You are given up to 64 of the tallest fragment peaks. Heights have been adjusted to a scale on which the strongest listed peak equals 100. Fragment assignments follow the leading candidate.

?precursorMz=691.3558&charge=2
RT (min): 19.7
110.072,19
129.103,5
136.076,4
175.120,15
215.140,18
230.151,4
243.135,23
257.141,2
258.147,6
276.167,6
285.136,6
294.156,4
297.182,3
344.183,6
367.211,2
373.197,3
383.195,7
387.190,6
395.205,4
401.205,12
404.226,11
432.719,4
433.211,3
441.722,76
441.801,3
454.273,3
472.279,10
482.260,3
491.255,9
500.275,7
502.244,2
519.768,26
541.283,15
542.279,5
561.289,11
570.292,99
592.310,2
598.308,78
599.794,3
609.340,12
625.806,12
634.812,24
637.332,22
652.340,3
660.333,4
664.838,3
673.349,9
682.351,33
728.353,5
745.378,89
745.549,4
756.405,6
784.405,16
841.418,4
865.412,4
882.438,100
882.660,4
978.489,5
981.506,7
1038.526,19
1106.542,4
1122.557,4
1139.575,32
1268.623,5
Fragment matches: y1 +R = 175.120; y2 +T = 276.167; y3 +Q = 404.226; y4 +H = 541.283; y5 +G = 598.308; y6 +F = 745.378; y7 +H = 882.438; y7 2+ = 441.722; y8 +V = 981.506; y8 2+ = 491.255; y9 +G = 1038.526; y9 2+ = 519.768; y10 +T = 1139.575; y10 2+ = 570.292; y11 +E = 1268.623; y11 2+ = 634.812; b2 +LE = 243.135; b3 +T = 344.183; b4 +G = 401.205; b5 +V = 500.275; b6 +H = 637.332; b7 +F = 784.405; b8 +G = 841.418; b9 +H = 978.489; b10 +Q = 1106.542; y6-NH3 = 728.353; y7-NH3 = 865.412; y7-H2O 2+ = 432.719; y7-NH3 2+ = 433.211; y10-NH3 = 1122.557; y10-H2O 2+ = 561.289; y11-H2O 2+ = 625.806; b4-H2O = 383.195; b5-H2O = 482.260; a2 = 215.140; a5 = 472.279; a6 = 609.340; a7 = 756.405; parent-H2O 2+ = 682.351; int(HF-CO) = 257.141; int(TGV) = 258.147; int(HF) = 285.136; int(GVH) = 294.156; int(ETGV) = 387.190; int(TGVH) = 395.205; Imm-H = 110.072
ID: LETGVHFGHQTR (prob. 0.99)
PTMs: none; Calculated monoisotopic mass: 1380.6898 Da; Precursor error: +5.2 ppm; Bonds covered: 11 of 11; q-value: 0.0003; Source protein: Small ribosomal subunit protein uS2 (rpsB, A0A4P6HGZ6)

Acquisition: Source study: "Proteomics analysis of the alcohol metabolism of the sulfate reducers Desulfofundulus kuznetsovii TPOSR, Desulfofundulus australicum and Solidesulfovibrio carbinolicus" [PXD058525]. Experimental condition: material: cells; genotype: wild type; treatment: electron donor: methanol; dose: 20 mM; medium: sulfate basal medium with cobalt and vitamin B12; time: mid-exponential phase. Digested with trypsin. Run on Orbitrap Exploris 480, fragmented with HCD.